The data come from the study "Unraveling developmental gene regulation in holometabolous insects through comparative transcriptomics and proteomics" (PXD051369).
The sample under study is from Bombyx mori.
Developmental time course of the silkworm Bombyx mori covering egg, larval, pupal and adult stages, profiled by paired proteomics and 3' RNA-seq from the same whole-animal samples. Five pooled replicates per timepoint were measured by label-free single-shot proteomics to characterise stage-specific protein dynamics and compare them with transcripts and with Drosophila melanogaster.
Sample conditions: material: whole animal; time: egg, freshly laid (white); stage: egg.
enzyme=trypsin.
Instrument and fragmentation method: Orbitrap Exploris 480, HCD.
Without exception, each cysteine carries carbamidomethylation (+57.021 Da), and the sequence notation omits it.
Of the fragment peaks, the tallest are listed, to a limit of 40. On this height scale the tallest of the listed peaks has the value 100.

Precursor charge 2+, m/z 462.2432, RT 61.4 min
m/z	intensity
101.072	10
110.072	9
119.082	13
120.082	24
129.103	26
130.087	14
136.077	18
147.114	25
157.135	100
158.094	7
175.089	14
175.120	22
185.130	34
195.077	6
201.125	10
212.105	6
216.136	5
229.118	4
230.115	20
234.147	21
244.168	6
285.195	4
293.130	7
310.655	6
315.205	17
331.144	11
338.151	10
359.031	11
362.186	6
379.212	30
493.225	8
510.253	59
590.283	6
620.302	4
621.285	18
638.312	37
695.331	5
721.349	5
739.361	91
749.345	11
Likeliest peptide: ALTQMGFR (prob. 99%)
Modified residues: none
Formula: C40H66N12O11S
Precursor error: +2.6 ppm
Intensity explained: 64%
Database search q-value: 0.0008
Precursor neutral mass: 922.472 Da
Stretches of unproven order: A1-L2, G6-F7
Matched peaks: 175.120 is y1, 379.212 is y3, 510.253 is y4, 638.312 is y5, 739.361 is y6, 185.130 is b2, 158.094 is y1-NH3, 362.186 is y3-NH3, 493.225 is y4-NH3, 621.285 is y5-NH3, 721.349 is y6-H2O, 157.135 is a2, 212.105 is internal-TQ-H2O, 230.115 is internal-TQ, 101.072 is Imm-Q, 120.082 is Imm-F